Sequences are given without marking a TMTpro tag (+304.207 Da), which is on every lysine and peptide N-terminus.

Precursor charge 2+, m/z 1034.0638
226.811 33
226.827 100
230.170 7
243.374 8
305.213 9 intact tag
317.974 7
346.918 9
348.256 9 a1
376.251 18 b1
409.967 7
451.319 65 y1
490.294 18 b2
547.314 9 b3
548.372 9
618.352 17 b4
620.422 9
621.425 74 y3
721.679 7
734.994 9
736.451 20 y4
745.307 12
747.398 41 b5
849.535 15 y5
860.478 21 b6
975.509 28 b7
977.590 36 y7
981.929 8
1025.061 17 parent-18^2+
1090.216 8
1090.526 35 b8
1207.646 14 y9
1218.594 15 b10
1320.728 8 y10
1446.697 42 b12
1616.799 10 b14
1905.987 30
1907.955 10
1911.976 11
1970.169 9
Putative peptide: ANGAEIDDGAIN[Deamidated]GIK
Estimated confidence: 99%
Other candidates: -
Mods: deamidation on N12 | Theoretical neutral mass: 2066.1141 Da | Observed mass: 2066.113 Da | Residues the ladder does not order: G9-A10, G13-I14

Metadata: The peptides come from proteins digested with trypsin. For these measurements the instrument was Orbitrap Fusion Lumos.